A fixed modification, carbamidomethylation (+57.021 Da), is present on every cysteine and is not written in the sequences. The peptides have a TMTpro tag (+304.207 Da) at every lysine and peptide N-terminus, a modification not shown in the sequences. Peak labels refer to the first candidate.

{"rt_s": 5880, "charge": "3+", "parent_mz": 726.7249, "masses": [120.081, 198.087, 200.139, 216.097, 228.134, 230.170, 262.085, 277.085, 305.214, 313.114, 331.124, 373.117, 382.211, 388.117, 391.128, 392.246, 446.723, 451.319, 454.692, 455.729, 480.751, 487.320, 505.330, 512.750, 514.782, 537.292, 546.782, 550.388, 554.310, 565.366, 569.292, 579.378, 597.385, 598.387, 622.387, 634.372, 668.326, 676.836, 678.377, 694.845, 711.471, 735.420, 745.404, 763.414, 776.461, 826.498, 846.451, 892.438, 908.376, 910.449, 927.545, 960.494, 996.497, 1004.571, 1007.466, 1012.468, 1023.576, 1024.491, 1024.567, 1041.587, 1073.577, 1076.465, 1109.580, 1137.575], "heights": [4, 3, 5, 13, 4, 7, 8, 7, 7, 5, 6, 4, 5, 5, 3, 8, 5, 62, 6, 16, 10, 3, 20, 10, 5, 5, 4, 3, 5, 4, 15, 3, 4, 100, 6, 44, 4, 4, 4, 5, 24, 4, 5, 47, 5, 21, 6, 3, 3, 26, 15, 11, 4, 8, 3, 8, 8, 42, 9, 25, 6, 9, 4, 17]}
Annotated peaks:
- 451.32: y1 +K
- 598.39: y2 +F
- 711.47: y3 +I
- 826.50: y4 +D
- 927.55: y5 +T
- 1041.59: y6 +N
- 392.25: b1 +S
- 505.33: b2 +L
- 634.37: b3 +E
- 763.41: b4 +E
- 910.45: b5 +M[Oxidation]
- 1024.49: b6 +N
- 1137.58: b7 +I
- 1023.58: y6-H2O
- 1024.57: y6-NH3
- 487.32: b2-H2O
- 745.40: b4-H2O
- 846.45: b5-CH4SO
- 892.44: b5-H2O
- 960.49: b6-CH4SO
- 1007.47: b6-NH3
- 1073.58: b7-CH4SO
- 735.42: a4
- 996.50: a6
- 1109.58: a7
- 198.09: int(NT-H2O)
- 200.14: int(NI-CO)
- 216.10: int(NT)
- 228.13: int(NI)
- 262.09: int(M[Oxidation]N)
- 277.09: int(EM[Oxidation])
- 313.11: int(NTD-H2O)
- 331.12: int(NTD)
- 373.12: int(EM[Oxidation]N-H2O)
- 391.13: int(EM[Oxidation]N)
- 120.08: immonium F
- 305.21: whole tag
Possible identities:
1) SLEEM[Oxidation]NINTDIFK - firm
PTMs: oxidation on M5 | Chemical formula: C83[13C]14H158N18[15N]4O31S | Calculated monoisotopic mass: 2177.1535 Da | Mass error: -0.3 ppm | Share of listed intensity explained: 78% | Bond coverage: 12 of 12 | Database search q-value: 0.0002 | Taxon: Homo sapiens

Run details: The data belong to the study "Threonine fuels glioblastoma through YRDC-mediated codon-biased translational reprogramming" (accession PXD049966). The material is from Homo sapiens. Conditions of this sample: strain: GSC456; material: glioblastoma stem cells; health: glioblastoma; fraction: 04. Cleavage enzyme: trypsin. Which instrument and fragmentation? Orbitrap Fusion Lumos and HCD.